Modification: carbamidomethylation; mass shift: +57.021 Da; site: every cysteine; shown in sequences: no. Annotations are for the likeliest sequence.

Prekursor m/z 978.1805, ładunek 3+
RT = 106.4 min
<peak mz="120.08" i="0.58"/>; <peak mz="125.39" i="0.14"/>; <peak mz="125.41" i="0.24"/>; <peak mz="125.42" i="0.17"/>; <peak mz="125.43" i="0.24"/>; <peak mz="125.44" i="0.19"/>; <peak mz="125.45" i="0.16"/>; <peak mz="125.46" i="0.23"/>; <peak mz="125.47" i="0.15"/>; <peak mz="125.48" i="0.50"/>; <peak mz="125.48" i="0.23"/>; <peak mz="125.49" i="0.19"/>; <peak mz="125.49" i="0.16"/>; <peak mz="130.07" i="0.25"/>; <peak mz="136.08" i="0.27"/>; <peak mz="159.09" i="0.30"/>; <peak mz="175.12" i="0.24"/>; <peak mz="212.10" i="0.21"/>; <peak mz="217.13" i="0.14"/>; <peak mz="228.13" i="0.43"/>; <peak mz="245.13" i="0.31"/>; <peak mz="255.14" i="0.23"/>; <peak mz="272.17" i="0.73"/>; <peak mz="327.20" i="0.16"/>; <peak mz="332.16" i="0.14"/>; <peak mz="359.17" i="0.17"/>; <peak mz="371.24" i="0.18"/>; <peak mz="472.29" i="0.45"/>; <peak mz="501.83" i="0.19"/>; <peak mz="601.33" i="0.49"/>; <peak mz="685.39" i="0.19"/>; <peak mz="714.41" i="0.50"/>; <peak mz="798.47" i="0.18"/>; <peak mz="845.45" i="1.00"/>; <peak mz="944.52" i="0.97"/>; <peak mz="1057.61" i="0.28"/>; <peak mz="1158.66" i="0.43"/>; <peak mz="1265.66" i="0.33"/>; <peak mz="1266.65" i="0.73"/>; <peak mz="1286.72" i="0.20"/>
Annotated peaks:
120.08  imm(F)
159.09  imm(W)
175.12  y1
228.13  b3
255.14  y2-NH3
272.17  y2
327.20  b4
371.24  y3
472.29  y4
601.33  y5
685.39  b8
714.41  y6
798.47  b9
845.45  y7
944.52  y8
1057.61  y9
1158.66  y10
1286.72  y11
Interpretation: AGVVSTGLIQNGDWTFQTLVMLETVPR (near certain)
Modifications: none | Formula: C131H210N34O40S | Matched intensity: 58% | Cleavages seen: 15 of 26 | Residues whose order the peaks leave open: A1-V3, S5-L8, Q10-F16

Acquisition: Species: Homo sapiens. Burkitt lymphoma cell lysates digested; whole proteome and phosphotyrosine-enriched peptides analysed by LC-MS/MS on a Q Exactive. The digesting enzyme was trypsin. Peptide fragmentation: HCD.